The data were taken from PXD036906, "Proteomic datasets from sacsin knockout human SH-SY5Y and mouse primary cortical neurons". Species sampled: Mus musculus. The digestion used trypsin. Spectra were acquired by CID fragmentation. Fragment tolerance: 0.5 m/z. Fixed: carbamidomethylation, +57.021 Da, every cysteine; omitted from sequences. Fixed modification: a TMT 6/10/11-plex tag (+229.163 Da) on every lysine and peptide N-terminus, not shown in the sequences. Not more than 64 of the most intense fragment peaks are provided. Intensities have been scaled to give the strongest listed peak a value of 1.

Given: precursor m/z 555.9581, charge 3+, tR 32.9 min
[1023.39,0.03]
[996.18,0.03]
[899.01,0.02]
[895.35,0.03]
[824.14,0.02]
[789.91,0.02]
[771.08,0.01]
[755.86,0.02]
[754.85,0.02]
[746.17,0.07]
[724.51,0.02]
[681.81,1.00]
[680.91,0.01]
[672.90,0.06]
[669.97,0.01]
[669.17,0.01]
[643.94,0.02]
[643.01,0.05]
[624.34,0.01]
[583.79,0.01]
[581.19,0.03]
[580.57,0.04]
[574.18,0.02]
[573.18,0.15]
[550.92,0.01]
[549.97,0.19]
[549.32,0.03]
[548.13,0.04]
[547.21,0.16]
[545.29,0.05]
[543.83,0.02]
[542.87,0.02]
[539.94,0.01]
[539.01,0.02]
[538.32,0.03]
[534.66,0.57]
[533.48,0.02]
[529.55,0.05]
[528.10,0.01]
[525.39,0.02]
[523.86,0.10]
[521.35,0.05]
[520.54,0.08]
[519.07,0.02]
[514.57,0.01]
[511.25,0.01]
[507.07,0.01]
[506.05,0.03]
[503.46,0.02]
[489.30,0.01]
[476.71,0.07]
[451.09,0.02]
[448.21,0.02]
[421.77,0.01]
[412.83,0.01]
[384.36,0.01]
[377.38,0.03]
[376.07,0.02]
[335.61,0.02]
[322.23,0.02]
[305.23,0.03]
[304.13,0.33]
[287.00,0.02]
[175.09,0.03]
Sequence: VMLPPGAQHSDER - 99%
Formula: C68[13C]4H117N20[15N]O22S
Calculated monoisotopic mass: 1664.8507 Da
Precursor error: +1.0 ppm
Explained intensity: 56%
Bonds covered: 7 of 12
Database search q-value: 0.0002
Source protein: Afadin (Afdn, Q9QZQ1)
Species: Mus musculus
Observed mass: 1664.852 Da
Fragment assignments: 681.81 = b11(2+) | 304.13 = y2 | 549.97 = p-H2O(3+) | 547.21 = y10(2+) | 573.18 = b3 | 746.17 = b12(2+) | 643.01 = y5 | 545.29 = a3 | 996.18 = y9 | 506.05 = y4 | 175.09 = y1 | 1023.39 = b8 | 895.35 = b7 | 322.23 = y5(2+) | 643.94 = y5 M+1 | 574.18 = b3 M+1